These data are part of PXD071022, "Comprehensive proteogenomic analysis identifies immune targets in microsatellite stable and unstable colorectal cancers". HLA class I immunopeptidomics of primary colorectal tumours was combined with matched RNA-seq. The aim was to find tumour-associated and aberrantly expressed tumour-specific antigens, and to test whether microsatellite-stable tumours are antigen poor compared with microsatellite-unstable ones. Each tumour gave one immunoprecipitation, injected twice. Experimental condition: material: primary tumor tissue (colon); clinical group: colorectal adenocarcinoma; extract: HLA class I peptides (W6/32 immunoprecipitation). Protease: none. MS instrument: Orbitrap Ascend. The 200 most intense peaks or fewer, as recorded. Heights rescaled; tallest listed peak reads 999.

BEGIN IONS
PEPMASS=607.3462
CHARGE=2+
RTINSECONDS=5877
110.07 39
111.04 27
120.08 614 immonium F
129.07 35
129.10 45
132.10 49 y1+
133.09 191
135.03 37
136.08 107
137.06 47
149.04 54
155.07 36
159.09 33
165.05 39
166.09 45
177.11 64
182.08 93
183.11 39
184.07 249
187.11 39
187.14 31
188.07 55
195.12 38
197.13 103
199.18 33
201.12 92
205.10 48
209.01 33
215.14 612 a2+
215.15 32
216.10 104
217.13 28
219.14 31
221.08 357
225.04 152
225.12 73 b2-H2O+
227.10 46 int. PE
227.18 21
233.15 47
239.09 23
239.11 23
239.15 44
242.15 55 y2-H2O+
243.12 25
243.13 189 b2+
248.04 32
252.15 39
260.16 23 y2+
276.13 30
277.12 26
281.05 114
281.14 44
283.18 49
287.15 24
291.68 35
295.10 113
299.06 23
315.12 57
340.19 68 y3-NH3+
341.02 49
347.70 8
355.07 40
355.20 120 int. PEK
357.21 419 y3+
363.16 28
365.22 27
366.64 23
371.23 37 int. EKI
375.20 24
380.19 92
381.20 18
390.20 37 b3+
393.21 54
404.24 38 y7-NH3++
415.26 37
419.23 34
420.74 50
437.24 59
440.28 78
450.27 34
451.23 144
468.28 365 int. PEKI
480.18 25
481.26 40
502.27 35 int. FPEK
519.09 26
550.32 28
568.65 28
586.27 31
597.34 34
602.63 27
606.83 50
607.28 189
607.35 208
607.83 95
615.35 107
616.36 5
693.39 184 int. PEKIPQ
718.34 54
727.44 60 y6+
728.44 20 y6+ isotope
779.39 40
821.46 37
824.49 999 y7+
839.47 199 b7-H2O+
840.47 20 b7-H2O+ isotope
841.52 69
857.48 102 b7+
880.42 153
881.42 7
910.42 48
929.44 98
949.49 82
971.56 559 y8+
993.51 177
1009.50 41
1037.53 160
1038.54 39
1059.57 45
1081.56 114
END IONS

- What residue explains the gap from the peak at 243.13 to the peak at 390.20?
  For a gap of 147.07, the match is phenylalanine (F), with residue mass 147.07.

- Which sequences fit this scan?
  EIFPEKIPQL
Certainty: 98%

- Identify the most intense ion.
  m/z: 824.49 | Ion: y7+ | Description: the last 7 residues (PEKIPQL), charge 1+

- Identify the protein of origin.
  Exportin-4 (XPO4, Q9C0E2), residues 989 to 998.

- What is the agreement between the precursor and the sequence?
  Expected m/z 607.3450; deviation +2.0 ppm.